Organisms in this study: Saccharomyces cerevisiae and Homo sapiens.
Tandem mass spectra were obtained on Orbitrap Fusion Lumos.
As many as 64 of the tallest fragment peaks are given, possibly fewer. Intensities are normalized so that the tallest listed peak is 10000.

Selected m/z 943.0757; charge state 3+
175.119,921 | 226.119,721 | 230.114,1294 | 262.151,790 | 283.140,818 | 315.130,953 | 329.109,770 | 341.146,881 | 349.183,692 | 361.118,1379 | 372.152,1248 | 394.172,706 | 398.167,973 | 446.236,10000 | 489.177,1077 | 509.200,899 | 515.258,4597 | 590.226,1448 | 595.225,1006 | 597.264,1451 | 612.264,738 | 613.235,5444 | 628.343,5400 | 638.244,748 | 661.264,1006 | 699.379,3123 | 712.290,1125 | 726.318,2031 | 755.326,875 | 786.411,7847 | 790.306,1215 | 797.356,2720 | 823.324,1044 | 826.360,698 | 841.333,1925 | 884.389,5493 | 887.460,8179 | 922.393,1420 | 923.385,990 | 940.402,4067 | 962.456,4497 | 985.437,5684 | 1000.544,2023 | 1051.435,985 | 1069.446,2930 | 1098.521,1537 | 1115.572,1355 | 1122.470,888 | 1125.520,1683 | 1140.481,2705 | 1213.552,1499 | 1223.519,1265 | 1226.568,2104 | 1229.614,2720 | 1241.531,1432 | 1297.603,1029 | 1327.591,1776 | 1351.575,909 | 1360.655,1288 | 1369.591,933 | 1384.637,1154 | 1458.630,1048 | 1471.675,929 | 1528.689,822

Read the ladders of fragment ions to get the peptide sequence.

The precursor m/z of 943.0757 at charge 3+ translates to a neutral mass of 2826.205 Da.

y ladder from the C-terminus, baseline water + proton = 19.018:
y1 175.119: +156.101 = R
y2 262.151: +87.032 = S
y3 349.183: +87.032 = S
y4 446.236: +97.053 = P
y5 613.235: +166.999 = S(+79.97)
y6 726.318: +113.083 = L/I
y7 797.356: +71.038 = A
y8 884.389: +87.033 = S
y9 985.437: +101.048 = T
y10 1098.521: +113.084 = L/I
y11 1213.552: +115.031 = D
y12 1327.591: +114.039 = N
y13 1458.630: +131.039 = M
Delta (MH+ - last y): 1368.58 = an open gap

b ladder from the N-terminus, baseline proton = 1.007:
b? 315.130: +314.123 = a gap consistent with Q + W
b? 372.152: +57.022 = G
b? 597.264: +225.112 = a gap consistent with P + Q
b? 712.290: +115.026 = D
b? 841.333: +129.043 = E
b? 940.402: +99.069 = V
b? 1069.446: +129.044 = E
b? 1140.481: +71.035 = A
b? 1241.531: +101.050 = T
b? 1369.591: +128.060 = Q

Combined: <gap 314.123>G<gap 225.112>DEVEATQMNDLTSALS(+79.97)PSSR. These steps give only the mass of each gap. L = Leu or Ile.

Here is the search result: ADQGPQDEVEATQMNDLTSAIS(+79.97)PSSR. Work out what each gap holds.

314.123: ADQ, 314.123 by calculation
225.112: PQ, 225.111 by calculation
Calculated mass 2826.202 Da; observed 2826.205 Da.

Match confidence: firm
Marked peaks: 446.24 -> y4; 887.46 -> y9-H3PO4; 786.41 -> y8-H3PO4; 985.44 -> y9; 884.39 -> y8; 613.24 -> y5; 628.34 -> y6-H3PO4; 515.26 -> y5-H3PO4; 940.40 -> b9; 699.38 -> y7-H3PO4; 1069.45 -> b10; 797.36 -> y7; 1229.61 -> y12-H3PO4; 1140.48 -> b11; 726.32 -> y6; 1000.54 -> y10-H3PO4; 841.33 -> b8; 1327.59 -> y12; 1098.52 -> y10; 1213.55 -> y11; 597.26 -> b6; 1241.53 -> b12; 922.39 -> b9-H2O; 361.12 -> int(MND); 1115.57 -> y11-H3PO4; 230.11 -> int(TQ); 1360.66 -> y13-H3PO4; 1223.52 -> b12-H2O; 372.15 -> b4; 712.29 -> b7; 489.18 -> int(QMND); 1458.63 -> y13; 823.32 -> b8-H2O; 595.23 -> y5-H2O; 923.39 -> b9-H2O isotope; 1051.44 -> b10-H2O; 398.17 -> int(DQGP); 315.13 -> b3; 1369.59 -> b13; 175.12 -> y1; 1351.58 -> b13-H2O; 1122.47 -> b11-H2O; 341.15 -> int(PQD); 283.14 -> int(QGP); 262.15 -> y2; 226.12 -> int(PQ); 349.18 -> y3